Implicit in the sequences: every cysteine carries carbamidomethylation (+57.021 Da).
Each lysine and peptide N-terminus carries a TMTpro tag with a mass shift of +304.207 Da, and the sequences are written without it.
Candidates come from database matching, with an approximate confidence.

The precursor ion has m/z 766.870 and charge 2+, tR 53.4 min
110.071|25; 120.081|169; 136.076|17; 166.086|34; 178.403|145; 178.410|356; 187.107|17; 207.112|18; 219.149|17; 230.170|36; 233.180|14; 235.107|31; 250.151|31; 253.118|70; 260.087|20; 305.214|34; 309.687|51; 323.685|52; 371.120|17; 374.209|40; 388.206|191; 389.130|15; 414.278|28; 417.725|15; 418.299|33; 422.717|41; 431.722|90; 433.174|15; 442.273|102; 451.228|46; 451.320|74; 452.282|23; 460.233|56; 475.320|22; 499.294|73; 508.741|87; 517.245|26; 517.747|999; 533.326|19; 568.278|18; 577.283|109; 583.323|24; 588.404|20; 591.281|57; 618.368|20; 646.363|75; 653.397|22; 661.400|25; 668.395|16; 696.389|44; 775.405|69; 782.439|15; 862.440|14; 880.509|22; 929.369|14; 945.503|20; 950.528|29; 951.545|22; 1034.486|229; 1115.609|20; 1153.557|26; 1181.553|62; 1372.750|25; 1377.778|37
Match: HGFESGDFVSF (99%)
Modifications: only the fixed ones
Molecular formula: C65[13C]7H98N14[15N]2O21
Calculated mass: 1531.7268 Da
Bonds covered: 10 of 10
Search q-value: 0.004
Protein match: Ubiquitin-like modifier-activating enzyme 1 (UBA1, P22314)
Organism: Homo sapiens
Precursor neutral mass: 1531.725 Da
Peptide ends: one end was not made by the enzyme
Order not fixed by the main ion series: none
What each peak is: imm. H 110.071 | imm. F 120.081 | y1 166.086 | int. VS 187.107 | y2-H2O 235.107 | y2 253.118 | int. SGD 260.087 | whole tag 305.214 | int. ESGD 389.130 | a1 414.278 | b5-H2O++ 422.717 | b5++ 431.722 | b1 442.273 | b6-H2O++ 451.228 | b6++ 460.233 | b2 499.294 | b7-H2O++ 508.741 | b7++ 517.747 | b8++ 591.281 | a3 618.368 | b3 646.363 | b4 775.405 | b5 862.440 | b7 1034.486 | a8 1153.557 | b8 1181.553

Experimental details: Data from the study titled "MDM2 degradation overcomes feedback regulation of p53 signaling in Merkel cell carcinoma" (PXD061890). Species sampled: Homo sapiens. Protein digestion was performed with trypsin. Spectra from Orbitrap Fusion Lumos, fragmentation method HCD.